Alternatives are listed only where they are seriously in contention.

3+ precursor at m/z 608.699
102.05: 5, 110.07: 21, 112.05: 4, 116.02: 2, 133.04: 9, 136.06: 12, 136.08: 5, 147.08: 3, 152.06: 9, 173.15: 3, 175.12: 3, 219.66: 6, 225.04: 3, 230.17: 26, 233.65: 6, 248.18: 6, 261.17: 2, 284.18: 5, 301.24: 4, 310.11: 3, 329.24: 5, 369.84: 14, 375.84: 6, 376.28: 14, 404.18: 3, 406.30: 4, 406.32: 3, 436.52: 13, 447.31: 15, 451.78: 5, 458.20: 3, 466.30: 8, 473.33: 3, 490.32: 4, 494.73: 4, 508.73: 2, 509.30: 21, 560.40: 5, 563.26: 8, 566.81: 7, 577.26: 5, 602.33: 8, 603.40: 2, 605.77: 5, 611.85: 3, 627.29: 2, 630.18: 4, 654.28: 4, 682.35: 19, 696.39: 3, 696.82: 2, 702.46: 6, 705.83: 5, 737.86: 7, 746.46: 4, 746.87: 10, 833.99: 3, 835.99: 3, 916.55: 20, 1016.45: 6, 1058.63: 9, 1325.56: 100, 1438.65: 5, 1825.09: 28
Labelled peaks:
ion	m/z
cleaved tag	230.17
b4	916.55
y1	376.28
b6	1058.63
b2	702.46
imm Y	136.08
y2	490.32
y3	603.40
Leading candidate: [TMT6plex]-K[TMT6plex]DVDAAYLNK[TMT6plex] (prob. 90%)
PTMs: a TMT 6/10/11-plex tag on the N-terminus, a TMT 6/10/11-plex tag on K1 and a TMT 6/10/11-plex tag on K10
Bonds covered: 6 of 9
Protein: Keratin, type II cytoskeletal 4 (KRT4, P19013)
Protein positions: 246-255
Taxon: Homo sapiens

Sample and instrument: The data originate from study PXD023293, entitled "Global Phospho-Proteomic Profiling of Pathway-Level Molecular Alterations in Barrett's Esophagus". Taxonomy: Homo sapiens. Recorded for this sample: material: esophageal biopsy; multiplexed: Barrett's esophagus, paired adjacent normal and non-Barrett's control biopsies. Digestion protease: trypsin. The mass spectrometer used for acquisition was Q Exactive HF-X. Multiply charged fragments may be listed at their singly charged m/z, since the data were charge-deconvoluted.